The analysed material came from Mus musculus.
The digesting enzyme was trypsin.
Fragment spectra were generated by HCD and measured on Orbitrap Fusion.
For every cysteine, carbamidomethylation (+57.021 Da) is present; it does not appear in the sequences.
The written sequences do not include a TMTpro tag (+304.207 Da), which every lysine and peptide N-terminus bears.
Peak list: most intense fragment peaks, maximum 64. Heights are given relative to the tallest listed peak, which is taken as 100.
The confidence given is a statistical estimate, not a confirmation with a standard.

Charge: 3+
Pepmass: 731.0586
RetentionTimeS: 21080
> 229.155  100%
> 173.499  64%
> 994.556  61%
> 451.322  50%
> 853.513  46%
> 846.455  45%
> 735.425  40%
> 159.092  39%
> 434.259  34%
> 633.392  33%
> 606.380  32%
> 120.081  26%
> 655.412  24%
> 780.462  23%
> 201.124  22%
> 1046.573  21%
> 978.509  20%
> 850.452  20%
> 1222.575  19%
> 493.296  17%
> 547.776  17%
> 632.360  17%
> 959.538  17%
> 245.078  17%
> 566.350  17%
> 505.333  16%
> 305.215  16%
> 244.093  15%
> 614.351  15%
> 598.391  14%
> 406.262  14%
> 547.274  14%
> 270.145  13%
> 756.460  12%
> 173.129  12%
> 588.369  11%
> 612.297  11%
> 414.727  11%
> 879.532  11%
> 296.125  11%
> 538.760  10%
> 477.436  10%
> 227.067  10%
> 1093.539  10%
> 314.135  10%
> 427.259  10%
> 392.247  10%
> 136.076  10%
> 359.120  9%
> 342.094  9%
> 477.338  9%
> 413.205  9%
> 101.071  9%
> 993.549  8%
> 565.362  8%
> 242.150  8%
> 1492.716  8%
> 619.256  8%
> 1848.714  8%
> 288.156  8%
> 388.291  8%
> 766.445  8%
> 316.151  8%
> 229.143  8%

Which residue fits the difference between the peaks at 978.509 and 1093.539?
The separation is 115.030, consistent with aspartate (D) at residue mass 115.027.

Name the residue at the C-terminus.
L/I (leucine or isoleucine).

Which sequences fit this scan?
- TSIEDQDELSSLLQVPL (0.99)

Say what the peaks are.
229.155 = y2, 406.262 = b1, 493.296 = b2, 606.380 = b3, 735.425 = b4, 850.452 = b5, 978.509 = b6, 1093.539 = b7, 1222.575 = b8, 588.369 = b3-H2O, 1492.716 = b11-NH3, 270.145 = int. LSS-H2O, 288.156 = int. LSS, 359.120 = int. DQD, 101.071 = Imm-Q, 305.215 = tag ion

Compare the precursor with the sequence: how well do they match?
Using the theoretical m/z of 731.0603, one obtains an error of -2.4 ppm.

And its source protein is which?
Eukaryotic translation initiation factor 6 (Eif6, O55135), residues 165 to 181.

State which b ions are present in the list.
b1, b2, b3, b4, b5, b6, b7 and b8.